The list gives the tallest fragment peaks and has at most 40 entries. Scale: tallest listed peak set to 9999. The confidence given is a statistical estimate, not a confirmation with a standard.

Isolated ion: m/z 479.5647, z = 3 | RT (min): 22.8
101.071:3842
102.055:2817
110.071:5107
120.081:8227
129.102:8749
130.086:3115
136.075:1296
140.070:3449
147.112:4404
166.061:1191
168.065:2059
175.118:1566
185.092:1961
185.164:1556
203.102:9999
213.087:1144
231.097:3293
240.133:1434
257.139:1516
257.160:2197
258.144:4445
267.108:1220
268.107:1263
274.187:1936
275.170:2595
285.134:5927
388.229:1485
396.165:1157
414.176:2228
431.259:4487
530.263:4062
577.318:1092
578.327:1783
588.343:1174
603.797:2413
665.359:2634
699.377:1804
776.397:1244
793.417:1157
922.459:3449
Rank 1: TEFHEQSFGVQK (confidence 99%)
Modifications: none | Precursor error: -0.6 ppm | Share of listed intensity explained: 80% | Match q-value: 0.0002 | Measured neutral mass: 1435.672 Da
Fragment matches:
147.112  y1
275.170  y2
431.259  y4
578.327  y5
665.359  y6
793.417  y7
922.459  y8
530.263  y9++
603.797  y10++
231.097  b2
129.102  y1-H2O
130.086  y1-NH3
257.160  y2-H2O
258.144  y2-NH3
776.397  y7-NH3
213.087  b2-H2O
203.102  a2
257.139  FH-CO internal
267.108  HE internal
285.134  FH internal
396.165  EFH-H2O internal
414.176  EFH internal
101.071  imm. Q
102.055  imm. E
110.071  imm. H
120.081  imm. F

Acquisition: Digestion was done with trypsin. Note that the instrument was Q Exactive HF-X.